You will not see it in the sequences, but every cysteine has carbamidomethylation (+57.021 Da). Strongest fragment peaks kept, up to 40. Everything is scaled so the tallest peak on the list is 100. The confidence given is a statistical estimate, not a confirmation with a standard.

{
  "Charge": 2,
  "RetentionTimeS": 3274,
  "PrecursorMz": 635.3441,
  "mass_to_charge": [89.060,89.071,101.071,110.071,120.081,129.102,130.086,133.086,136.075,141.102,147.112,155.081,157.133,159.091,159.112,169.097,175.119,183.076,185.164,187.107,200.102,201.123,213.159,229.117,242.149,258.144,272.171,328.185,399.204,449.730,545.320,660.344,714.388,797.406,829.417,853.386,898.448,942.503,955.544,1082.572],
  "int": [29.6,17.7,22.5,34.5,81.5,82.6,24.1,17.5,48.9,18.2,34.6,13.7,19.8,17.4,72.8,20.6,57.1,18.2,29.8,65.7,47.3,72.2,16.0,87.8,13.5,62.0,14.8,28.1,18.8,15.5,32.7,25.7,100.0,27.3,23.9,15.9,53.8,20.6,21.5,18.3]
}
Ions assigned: y1 (175.119), y6 (714.388), y7 (829.417), y8 (942.503), b2 (229.117), b3 (328.185), a2 (201.123), imm Q (101.071)
Possible sequences:
* DLVLDPNSIQR (99%)
Modified residues: none | Monoisotopic mass: 1268.6725 Da | Error: +0.9 ppm | Matched intensity: 29% | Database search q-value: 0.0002 | Source protein: Phosphatase PP2A regulatory subunit A/Splicing factor 3B subunit 1-like HEAT repeat domain-containing protein (PANT1444_LOCUS19572, A0A7S0I228) | Stretches of unproven order: D1-L2, P6-Q10

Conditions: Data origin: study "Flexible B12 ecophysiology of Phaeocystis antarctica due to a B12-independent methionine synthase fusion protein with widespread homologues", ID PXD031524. Derived from Phaeocystis antarctica. The protein sample was treated with trypsin for digestion. The instrument used was Q Exactive.